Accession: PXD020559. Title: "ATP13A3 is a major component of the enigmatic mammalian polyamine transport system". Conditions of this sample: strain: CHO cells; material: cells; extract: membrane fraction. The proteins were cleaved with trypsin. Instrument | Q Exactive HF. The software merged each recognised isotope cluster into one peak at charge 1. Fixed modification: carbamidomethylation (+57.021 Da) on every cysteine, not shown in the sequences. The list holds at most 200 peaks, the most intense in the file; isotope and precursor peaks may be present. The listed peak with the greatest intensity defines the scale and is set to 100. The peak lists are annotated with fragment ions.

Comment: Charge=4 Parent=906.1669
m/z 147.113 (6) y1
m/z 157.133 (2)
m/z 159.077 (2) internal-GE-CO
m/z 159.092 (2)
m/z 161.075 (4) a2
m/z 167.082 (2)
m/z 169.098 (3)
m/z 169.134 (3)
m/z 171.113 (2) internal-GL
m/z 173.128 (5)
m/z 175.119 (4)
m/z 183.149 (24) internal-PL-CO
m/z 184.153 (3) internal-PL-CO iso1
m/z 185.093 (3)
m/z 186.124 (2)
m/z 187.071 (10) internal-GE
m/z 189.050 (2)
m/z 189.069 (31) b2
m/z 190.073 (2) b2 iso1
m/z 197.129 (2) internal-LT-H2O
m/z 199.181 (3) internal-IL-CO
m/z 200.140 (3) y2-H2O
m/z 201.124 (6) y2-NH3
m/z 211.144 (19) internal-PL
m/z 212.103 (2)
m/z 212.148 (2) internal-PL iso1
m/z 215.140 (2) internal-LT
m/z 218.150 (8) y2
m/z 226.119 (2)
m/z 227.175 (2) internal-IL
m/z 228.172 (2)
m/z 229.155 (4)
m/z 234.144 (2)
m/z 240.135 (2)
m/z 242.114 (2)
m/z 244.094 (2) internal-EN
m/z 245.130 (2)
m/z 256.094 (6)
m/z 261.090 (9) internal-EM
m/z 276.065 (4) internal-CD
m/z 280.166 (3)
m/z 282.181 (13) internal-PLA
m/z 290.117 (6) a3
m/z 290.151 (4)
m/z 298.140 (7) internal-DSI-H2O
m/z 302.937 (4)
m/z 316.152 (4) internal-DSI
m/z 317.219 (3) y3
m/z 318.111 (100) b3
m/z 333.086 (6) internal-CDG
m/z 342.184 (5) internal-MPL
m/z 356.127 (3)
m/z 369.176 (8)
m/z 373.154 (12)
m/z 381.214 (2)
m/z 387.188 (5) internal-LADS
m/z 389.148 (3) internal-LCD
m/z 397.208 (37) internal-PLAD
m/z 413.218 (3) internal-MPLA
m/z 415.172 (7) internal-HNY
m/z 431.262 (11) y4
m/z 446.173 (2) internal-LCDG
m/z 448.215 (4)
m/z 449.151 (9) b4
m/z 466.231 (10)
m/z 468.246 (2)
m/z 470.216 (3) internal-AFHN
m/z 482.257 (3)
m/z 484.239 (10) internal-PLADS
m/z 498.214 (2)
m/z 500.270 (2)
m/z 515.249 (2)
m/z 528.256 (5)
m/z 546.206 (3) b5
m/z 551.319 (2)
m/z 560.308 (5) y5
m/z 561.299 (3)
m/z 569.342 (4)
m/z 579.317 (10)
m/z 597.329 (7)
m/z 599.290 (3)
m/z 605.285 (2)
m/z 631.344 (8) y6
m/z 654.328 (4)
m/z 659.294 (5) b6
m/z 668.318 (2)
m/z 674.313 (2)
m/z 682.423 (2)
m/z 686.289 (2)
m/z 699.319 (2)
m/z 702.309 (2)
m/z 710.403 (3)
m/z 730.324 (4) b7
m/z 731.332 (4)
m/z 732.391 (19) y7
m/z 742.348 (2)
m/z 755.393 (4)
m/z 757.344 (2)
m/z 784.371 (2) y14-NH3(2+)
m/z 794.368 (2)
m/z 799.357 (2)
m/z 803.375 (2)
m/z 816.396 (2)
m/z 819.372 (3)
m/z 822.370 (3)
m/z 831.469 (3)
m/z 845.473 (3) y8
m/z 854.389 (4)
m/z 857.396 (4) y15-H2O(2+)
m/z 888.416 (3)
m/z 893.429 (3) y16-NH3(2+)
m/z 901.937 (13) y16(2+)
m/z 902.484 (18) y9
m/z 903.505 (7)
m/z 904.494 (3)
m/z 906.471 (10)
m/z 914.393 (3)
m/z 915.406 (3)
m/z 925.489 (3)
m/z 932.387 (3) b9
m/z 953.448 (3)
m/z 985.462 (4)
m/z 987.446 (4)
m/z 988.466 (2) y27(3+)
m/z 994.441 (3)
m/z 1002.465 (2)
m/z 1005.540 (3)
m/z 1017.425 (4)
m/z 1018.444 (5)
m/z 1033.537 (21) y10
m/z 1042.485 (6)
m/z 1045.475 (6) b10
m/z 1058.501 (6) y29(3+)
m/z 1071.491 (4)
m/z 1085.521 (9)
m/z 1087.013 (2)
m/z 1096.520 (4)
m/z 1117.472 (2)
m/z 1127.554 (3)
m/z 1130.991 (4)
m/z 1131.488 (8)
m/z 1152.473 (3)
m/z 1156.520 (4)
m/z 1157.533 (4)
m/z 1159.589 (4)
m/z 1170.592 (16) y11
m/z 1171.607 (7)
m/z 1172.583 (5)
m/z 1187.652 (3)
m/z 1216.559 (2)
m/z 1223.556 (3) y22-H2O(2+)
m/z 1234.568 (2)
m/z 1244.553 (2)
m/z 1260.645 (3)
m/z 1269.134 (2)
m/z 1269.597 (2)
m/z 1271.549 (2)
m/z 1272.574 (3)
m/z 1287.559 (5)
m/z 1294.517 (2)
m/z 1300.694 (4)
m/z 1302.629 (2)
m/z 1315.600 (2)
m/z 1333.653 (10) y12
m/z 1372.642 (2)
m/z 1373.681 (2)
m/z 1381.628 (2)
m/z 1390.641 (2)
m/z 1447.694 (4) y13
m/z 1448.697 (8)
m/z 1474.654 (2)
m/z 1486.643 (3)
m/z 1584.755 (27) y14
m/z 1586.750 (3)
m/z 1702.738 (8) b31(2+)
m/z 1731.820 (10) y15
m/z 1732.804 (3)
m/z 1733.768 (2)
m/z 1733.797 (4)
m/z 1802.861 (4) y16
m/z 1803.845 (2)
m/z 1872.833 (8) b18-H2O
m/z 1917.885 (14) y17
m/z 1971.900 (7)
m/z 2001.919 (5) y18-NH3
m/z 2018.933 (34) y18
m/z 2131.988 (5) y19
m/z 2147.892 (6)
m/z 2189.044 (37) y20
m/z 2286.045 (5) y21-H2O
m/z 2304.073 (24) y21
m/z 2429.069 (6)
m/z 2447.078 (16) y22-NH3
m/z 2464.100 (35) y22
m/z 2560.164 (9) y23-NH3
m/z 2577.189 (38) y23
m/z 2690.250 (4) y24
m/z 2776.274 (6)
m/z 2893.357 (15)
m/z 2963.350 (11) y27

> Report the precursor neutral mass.
It comes to 3620.638 Da, via (m/z − 1.00728) × 4.

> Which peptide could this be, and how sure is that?
MGEMPLADSILCDGLTDAFHNYHMGITAENVAK
Reliability: 99%

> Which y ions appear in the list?
y1, y2, y3, y4, y5, y6, y7, y8, y9, y10, y11, y12, y13, y14, y15, y16, y17, y18, y19, y20, y21, y22, y23, y24, y27 and y29.

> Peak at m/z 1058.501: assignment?
At m/z 1058.501 the ion is y29(3+), which denotes the last 29 residues (PLADSILCDGLTDAFHNYHMGITAENVAK), charge 3+.

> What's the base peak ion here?
m/z 318.111 is due to b3, that is, the first 3 residues (MGE), charge 1+.